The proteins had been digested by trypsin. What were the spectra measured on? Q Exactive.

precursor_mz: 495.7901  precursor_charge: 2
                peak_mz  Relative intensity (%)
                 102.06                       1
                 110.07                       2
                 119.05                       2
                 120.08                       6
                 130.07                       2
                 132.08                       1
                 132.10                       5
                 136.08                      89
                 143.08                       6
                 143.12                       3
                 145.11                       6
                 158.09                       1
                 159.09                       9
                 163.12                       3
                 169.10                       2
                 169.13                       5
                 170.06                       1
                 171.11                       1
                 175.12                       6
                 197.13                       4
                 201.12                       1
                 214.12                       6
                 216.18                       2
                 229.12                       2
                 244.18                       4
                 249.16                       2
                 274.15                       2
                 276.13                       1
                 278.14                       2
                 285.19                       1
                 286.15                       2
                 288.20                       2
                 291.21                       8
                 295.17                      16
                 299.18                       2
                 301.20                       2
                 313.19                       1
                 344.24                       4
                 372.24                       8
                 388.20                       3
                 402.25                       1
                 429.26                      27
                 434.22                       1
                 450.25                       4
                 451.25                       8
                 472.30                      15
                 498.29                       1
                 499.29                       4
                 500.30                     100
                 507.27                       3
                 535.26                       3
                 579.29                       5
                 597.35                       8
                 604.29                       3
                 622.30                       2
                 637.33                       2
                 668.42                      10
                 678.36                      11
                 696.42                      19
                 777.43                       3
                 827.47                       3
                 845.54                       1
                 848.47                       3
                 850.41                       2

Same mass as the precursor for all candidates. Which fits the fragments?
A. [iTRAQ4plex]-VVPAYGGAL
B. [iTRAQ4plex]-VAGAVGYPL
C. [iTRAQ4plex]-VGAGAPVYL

C; [iTRAQ4plex]-VGAGAPVYL.

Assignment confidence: 0.99
Identified fragments:
- 132.10: y1
- 136.08: immonium Y
- 145.11: cleaved tag
- 169.10: internal-AP
- 169.13: internal-PV-CO
- 197.13: internal-PV
- 216.18: a1
- 244.18: b1
- 295.17: y2
- 301.20: b2
- 344.24: a3
- 372.24: b3
- 429.26: b4
- 472.30: a5
- 500.30: b5
- 597.35: b6
- 668.42: a7
- 696.42: b7